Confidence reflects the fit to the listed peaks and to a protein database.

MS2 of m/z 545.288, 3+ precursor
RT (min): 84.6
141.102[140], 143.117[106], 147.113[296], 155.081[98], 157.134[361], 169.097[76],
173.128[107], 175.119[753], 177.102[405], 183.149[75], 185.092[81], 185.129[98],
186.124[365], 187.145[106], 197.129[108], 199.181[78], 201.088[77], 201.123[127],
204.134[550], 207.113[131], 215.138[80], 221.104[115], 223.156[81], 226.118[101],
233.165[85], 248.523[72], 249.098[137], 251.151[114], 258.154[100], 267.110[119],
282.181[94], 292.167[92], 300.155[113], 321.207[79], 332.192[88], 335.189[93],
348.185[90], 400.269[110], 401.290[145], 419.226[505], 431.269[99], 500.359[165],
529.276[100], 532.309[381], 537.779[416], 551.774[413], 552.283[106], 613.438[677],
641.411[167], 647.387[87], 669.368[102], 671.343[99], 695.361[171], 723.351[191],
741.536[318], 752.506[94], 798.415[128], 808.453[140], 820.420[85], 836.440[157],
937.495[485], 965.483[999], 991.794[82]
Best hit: GSFRQFLEHLSGAGK (prob. 0.99)
Modifications: none
Elemental formula: C73H112N22O21
Calculated monoisotopic mass: 1632.8372 Da
Share of listed intensity explained: 41%
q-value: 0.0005
From protein: ATP-dependent 6-phosphofructokinase (PFKP, A0A3Q2H4G7)
Precursor neutral mass: 1632.842 Da
Order taken from the database: G1-F6, G12-A13
What each peak is: 147.113 -> y1; 186.124 -> y2-H2O; 204.134 -> y2; 332.192 -> y4; 335.189 -> y7++; 419.226 -> y5; 532.309 -> y6; 551.774 -> b9++; 669.368 -> y7; 671.343 -> b12-H2O++; 695.361 -> a6; 723.351 -> b6; 798.415 -> y8; 836.440 -> b7; 937.495 -> a8; 965.483 -> b8

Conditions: Sample organism: Equus caballus. The study examines systemic proteome changes in early equine pregnancy by comparing blood plasma from pregnant and non-pregnant Thoroughbred mares at day 14 after ovulation. Plasma results were aligned with proteomes of uterine fluid (histotroph) and conceptus yolk sac fluid from 14-day pregnant mares. Digestion: trypsin. Ions fragmented via HCD.